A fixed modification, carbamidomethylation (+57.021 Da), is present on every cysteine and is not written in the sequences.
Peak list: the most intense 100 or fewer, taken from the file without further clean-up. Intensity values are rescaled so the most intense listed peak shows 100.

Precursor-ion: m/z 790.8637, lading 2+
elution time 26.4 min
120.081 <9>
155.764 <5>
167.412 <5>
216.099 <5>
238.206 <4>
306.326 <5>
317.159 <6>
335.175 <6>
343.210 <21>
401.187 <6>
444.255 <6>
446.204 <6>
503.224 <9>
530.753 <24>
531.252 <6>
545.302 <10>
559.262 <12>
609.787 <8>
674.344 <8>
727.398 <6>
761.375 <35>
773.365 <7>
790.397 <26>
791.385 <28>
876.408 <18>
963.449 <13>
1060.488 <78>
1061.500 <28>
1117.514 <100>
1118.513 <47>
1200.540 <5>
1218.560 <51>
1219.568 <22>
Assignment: AGSFTGPSDSETTPAR
Match confidence: 99%
Elemental formula: C65H101N19O27
Calculated mass: 1579.7114 Da
Precursor error: +0.9 ppm
Intensity explained: 84%
Cleavages seen: 11 of 15
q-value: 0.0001
Neutral mass: 1579.713 Da
Residues the ladder does not order: A1-S3, P14-R16
Assigned peaks:
120.08: Imm-F
216.10: b3
343.21: y3
444.26: y4
446.20: b5-H2O
503.22: b6-H2O
530.75: y10²⁺
531.25: y10²⁺ M+1
545.30: y5
559.26: y11²⁺
609.79: y12²⁺
674.34: y6
761.38: y7
876.41: y8
963.45: y9
1060.49: y10
1061.50: y10 M+1
1117.51: y11
1118.51: y11 M+1
1200.54: y12-H2O
1218.56: y12
1219.57: y12 M+1

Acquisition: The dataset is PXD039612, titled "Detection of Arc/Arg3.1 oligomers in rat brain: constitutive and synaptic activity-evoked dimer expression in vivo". Biological source: Rattus norvegicus. The proteins were cleaved with trypsin. Acquisition: HCD on Orbitrap Exploris 480.